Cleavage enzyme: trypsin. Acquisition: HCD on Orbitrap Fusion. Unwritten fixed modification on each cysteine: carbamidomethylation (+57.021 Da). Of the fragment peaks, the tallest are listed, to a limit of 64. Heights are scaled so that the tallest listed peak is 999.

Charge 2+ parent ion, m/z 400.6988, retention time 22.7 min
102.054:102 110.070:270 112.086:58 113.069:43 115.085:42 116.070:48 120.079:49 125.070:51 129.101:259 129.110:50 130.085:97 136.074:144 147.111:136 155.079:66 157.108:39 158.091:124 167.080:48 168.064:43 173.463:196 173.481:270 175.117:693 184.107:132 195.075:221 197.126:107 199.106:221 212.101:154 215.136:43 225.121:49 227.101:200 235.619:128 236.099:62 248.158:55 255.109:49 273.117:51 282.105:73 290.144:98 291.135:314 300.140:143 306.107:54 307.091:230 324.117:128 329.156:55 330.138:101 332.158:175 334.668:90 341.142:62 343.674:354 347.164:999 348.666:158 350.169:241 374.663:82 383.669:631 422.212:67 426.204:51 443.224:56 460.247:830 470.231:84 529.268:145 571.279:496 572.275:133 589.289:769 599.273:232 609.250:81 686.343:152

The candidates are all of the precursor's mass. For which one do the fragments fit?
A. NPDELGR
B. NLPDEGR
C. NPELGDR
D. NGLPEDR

C
Matches (b and y ions) = 5 for A, 3 for B, 9 for C and 4 for D.

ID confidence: 0.99
What each peak is:
y(1)	175.117
y(2)	290.144
y(3)	347.164
y(4)	460.247
y(5)	589.289
y(6)	686.343
y(6)^2+	343.674
b(2)	212.101
b(3)	341.142
y(1)-H2O	157.108
y(1)-NH3	158.091
y(2)-NH3	273.117
y(3)-H2O	329.156
y(3)-NH3	330.138
y(4)-NH3	443.224
y(5)-H2O	571.279
y(6)-H2O^2+	334.668
b(2)-NH3	195.075
b(3)-NH3	324.117
b(6)-NH3	609.250
a(2)	184.107
int PE-CO	199.106
int PE	227.101
imm E	102.054
imm R-NH3	112.086